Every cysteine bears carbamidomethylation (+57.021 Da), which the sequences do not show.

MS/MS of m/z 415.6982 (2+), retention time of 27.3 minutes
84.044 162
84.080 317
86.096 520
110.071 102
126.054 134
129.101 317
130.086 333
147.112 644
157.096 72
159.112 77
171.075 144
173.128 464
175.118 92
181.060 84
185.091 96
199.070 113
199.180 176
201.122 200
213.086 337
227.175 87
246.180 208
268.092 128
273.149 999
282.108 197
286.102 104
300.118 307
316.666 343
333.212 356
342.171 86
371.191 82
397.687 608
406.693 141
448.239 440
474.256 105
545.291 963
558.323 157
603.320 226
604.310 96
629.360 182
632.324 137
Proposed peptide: [Gln->pyro-Glu]-QSSPDSVK [0.99]
Modified residues: cyclisation to pyroglutamate on the N-terminus
Molecular formula: C34H55N9O15
Monoisotopic mass: 829.3818 Da
Error: +0.1 ppm
Bonds covered: 6 of 7
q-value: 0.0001
Organism: Homo sapiens
Residues whose order the peaks leave open: Q1-S2
Matched peaks: 147.11: y1, 246.18: y2, 333.21: y3, 448.24: y4, 545.29: y5, 273.15: y5(2+), 632.32: y6, 316.67: y6(2+), 199.07: b2, 286.10: b3, 129.10: y1-H2O, 130.09: y1-NH3, 181.06: b2-H2O, 268.09: b3-H2O, 84.04: a1, 171.08: a2, 406.69: precursor-H2O(2+), 157.10: int(SP-CO), 185.09: int(SP), 213.09: int(PD), 282.11: int(SPD-H2O), 300.12: int(SPD), 84.08: immonium K-NH3

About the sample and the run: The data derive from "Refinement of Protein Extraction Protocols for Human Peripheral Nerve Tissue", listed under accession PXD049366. This sample is of Homo sapiens origin. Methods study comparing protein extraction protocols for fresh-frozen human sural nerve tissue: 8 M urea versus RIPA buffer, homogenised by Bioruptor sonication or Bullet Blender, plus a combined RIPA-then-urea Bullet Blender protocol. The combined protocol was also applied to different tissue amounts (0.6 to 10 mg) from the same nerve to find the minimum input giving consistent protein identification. Recorded for this sample: material: sural nerve tissue, fresh frozen; extract: RIPA buffer then 8 M urea, Bullet Blender; dose: 4700 µg tissue. The sample was digested using trypsin. Instrument = Orbitrap Eclipse; fragmentation = HCD.